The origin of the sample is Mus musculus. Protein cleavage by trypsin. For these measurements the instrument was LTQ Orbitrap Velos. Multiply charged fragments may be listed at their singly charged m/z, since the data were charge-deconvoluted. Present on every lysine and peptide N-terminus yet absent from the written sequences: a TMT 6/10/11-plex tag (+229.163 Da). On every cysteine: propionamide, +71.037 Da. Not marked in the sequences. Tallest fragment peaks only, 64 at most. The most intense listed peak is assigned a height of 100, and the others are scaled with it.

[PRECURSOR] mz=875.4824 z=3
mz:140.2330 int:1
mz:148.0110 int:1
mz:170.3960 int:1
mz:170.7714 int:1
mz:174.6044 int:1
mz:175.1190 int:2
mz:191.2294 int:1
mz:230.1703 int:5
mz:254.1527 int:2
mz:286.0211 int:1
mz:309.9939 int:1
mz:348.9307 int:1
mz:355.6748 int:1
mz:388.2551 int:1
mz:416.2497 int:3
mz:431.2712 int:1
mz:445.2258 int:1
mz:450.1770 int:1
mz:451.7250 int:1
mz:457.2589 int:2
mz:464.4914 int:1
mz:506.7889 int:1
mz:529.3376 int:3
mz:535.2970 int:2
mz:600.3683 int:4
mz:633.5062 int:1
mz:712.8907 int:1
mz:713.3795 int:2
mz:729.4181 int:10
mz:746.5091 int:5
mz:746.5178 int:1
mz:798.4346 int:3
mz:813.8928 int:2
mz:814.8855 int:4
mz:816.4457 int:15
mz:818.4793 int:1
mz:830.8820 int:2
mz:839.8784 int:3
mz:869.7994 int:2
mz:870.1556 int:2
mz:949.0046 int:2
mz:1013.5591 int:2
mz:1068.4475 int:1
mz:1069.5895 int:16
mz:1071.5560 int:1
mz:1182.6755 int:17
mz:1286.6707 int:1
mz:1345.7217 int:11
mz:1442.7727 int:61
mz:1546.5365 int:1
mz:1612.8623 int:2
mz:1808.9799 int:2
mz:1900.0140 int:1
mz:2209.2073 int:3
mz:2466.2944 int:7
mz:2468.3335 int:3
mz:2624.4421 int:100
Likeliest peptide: WLAESPVGLPPEEEDKLTR
Match probability: 99%
Also possible: nothing close
PTMs: only the fixed ones; Chemical formula: C113[13C]8H192N26[15N]2O36; Share of listed intensity explained: 81%; Species: Mus musculus; Neutral mass: 2623.425 Da; Order not shown by the fragments: P6-V7, P11-E14, K16-T18
Interpreted peaks: 175.1190: y1, 746.5091: y4, 431.2712: y5²⁺, 1345.7217: y9, 1442.7727: y10, 1612.8623: y12, 1808.9799: y14, 2209.2073: y18, 416.2497: b1, 529.3376: b2, 600.3683: b3, 729.4181: b4, 816.4457: b5, 1069.5895: b8, 1182.6755: b9, 712.8907: y10-H2O²⁺, 713.3795: y10-NH3²⁺, 798.4346: b5-H2O, 388.2551: a1, 869.7994: p-NH3³⁺, 2624.4421: p, 230.1703: intact tag